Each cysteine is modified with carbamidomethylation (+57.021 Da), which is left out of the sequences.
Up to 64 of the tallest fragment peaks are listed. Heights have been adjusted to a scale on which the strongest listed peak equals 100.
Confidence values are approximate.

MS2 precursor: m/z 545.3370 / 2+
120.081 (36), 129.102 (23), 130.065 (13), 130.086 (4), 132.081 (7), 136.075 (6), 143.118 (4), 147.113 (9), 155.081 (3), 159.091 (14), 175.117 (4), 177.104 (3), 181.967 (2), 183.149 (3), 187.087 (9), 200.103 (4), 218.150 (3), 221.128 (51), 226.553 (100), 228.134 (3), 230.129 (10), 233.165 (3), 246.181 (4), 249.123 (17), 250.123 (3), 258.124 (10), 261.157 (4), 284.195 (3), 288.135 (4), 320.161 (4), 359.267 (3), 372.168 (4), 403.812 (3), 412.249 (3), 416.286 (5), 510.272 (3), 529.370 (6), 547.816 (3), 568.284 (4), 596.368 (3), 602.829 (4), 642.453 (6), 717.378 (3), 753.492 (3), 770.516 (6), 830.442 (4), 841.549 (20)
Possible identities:
- TFAQIIGLVK	99%
Monoisotopic mass: 1088.6594 Da | Error: +0.1 ppm | Bonds covered: 8 of 9 | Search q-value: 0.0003 | Protein match: Aspartyl/glutamyl-tRNA(Asn/Gln) amidotransferase subunit B (gatB, A0ABX5QSJ5) | Location: 373-382 | Species: Fervidobacterium changbaicum | Observed mass: 1088.659 Da | Peptide ends: one end was not made by the enzyme | Stretches of unproven order: T1-F2
Explained peaks: 120.081 is imm(F); 129.102 is y1-H2O+; 130.086 is y1-NH3+; 147.113 is y1+; 221.128 is a2+; 246.181 is y2+; 249.123 is b2+; 284.195 is internal IIG; 320.161 is b3+; 359.267 is y3+; 416.286 is y4+; 529.370 is y5+; 642.453 is y6+; 753.492 is y7-NH3+; 770.516 is y7+; 841.549 is y8+

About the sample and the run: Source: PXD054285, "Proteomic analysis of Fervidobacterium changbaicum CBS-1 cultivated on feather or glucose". The sample was sourced from Fervidobacterium changbaicum. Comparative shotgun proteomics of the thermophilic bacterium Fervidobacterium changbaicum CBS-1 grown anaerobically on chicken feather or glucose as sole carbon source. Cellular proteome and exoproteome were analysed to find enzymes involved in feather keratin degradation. Sample details: strain: CBS-1; genome: CP026721. Cleavage enzyme: trypsin. Spectra from Orbitrap Exploris 480.